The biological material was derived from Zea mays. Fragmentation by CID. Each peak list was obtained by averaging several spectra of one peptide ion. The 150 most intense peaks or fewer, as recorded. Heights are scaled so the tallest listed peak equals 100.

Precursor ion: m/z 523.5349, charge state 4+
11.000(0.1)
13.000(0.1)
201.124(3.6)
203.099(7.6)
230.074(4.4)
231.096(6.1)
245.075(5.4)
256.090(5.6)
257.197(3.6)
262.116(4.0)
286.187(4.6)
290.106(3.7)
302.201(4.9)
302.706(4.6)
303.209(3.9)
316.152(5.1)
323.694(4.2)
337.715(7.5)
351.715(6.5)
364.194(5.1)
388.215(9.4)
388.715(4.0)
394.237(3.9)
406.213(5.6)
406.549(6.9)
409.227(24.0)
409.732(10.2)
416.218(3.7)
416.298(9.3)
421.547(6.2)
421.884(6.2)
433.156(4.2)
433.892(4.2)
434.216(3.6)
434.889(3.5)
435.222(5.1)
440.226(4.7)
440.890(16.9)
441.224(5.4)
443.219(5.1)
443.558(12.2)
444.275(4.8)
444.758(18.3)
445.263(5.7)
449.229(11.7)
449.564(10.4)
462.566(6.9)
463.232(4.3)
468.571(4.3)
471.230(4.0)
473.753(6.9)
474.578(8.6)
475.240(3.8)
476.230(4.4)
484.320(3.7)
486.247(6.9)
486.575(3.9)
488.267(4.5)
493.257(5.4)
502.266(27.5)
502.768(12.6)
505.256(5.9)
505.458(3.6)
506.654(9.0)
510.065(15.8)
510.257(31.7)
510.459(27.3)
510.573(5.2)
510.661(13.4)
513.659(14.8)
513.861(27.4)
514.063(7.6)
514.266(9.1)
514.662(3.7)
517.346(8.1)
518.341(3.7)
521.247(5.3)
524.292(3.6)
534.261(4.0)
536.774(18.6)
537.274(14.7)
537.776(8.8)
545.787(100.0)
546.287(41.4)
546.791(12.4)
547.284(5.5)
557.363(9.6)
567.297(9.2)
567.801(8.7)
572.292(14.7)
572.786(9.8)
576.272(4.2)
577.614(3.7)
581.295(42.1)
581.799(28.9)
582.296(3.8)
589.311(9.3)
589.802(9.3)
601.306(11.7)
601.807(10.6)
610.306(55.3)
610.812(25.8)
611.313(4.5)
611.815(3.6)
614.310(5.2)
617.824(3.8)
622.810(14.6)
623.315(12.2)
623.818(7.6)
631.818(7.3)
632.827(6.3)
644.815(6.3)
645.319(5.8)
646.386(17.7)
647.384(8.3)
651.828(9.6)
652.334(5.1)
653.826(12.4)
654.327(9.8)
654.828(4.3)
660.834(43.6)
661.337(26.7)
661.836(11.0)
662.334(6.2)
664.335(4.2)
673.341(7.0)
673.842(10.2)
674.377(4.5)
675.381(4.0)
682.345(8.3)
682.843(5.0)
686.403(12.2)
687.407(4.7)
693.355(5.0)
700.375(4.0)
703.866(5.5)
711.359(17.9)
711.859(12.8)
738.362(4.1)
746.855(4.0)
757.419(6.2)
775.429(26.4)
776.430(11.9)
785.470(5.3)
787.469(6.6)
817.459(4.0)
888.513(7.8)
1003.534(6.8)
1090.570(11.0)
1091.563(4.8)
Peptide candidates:
#1 KTITLEVESSDTIDNVKAK	confident, 99%
Modified residues: none
Theoretical neutral mass: 2090.1107 Da
Backbone bonds with an ion: 10 of 18
Organism: Zea mays
Order not fixed by the main ion series: K1-T4, D14-K19
Fragment annotation: 201.124 (y2-NH3), 316.152 (VES internal), 364.194 (y10+++), 394.237 (y7++), 444.275 (b4), 444.758 (y8++), 445.263 (y8++ iso1), 502.266 (y9++), 502.768 (y9++ iso1), 536.774 (y10-H2O++), 537.274 (y10-H2O++ iso1), 537.776 (y10-H2O++ iso2), 545.787 (y10++), 546.287 (y10++ iso1), 546.791 (y10++ iso2), 547.284 (y10++ iso3), 557.363 (b5), 589.311 (y11++), 644.815 (y12-H2O++), 645.319 (y12-H2O++ iso1), 653.826 (y12++), 654.327 (y12++ iso1), 654.828 (y12++ iso2), 674.377 (y6), 675.381 (y6 iso1), 686.403 (b6), 687.407 (b6 iso1), 700.375 (b13-H2O++), 785.470 (b7), 787.469 (y7), 888.513 (y8), 1003.534 (y9), 1090.570 (y10), 1091.563 (y10 iso1)